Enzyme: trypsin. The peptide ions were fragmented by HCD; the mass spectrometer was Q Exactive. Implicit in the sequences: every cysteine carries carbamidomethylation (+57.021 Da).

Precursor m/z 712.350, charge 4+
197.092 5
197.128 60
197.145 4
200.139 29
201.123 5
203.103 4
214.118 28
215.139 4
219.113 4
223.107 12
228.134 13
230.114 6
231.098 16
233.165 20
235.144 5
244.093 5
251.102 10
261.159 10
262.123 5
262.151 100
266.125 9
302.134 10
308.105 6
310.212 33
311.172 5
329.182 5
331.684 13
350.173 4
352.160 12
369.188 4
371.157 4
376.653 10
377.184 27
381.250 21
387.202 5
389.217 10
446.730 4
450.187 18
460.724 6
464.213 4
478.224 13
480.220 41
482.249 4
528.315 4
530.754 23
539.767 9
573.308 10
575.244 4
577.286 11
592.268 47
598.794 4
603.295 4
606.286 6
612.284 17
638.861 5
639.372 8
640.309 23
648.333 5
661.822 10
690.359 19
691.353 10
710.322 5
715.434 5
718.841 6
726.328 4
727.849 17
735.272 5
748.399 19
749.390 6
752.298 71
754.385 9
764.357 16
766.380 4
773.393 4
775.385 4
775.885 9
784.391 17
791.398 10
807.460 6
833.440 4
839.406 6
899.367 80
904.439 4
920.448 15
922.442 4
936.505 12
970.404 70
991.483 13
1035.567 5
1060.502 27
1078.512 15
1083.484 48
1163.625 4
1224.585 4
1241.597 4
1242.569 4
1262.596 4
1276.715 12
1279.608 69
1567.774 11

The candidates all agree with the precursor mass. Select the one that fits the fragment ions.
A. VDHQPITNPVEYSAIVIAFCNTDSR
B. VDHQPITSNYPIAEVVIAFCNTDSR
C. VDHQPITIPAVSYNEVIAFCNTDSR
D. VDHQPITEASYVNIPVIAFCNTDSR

The answer is VDHQPITEASYVNIPVIAFCNTDSR, option D.

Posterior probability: 0.99
Peak annotations: 262.151 y2; 478.224 y4; 592.268 y5; 752.298 y6; 376.653 y6++; 899.367 y7; 450.187 y7++; 970.404 y8; 1083.484 y9; 1279.608 y11; 640.309 y11++; 352.160 b3; 480.220 b4; 690.359 b6; 791.398 b7; 920.448 b8; 460.724 b8++; 991.483 b9; 1078.512 b10; 539.767 b10++; 727.849 b13++; 1567.774 b14; 784.391 b14++; 575.244 y5-NH3; 735.272 y6-NH3; 197.092 b2-H2O; 773.393 b7-H2O; 387.202 b7-H2O++; 1060.502 b10-H2O; 530.754 b10-H2O++; 612.284 b11-H2O++; 661.822 b12-H2O++; 718.841 b13-H2O++; 775.385 b14-H2O++; 775.885 b14-NH3++; 197.128 internal PV; 200.139 internal NI-CO; 203.103 internal TE-CO; 214.118 internal VN; 215.139 internal IT; 219.113 internal AF; 223.107 internal SY-CO; 228.134 internal NI; 231.098 internal TE; 251.102 internal SY; 266.125 internal HQ; 302.134 internal TEA; 308.105 internal FC; 310.212 internal IPV; 350.173 internal SYV; 377.184 internal YVN; 381.250 internal PVIA; 464.213 internal SYVN; 528.315 internal PVIAF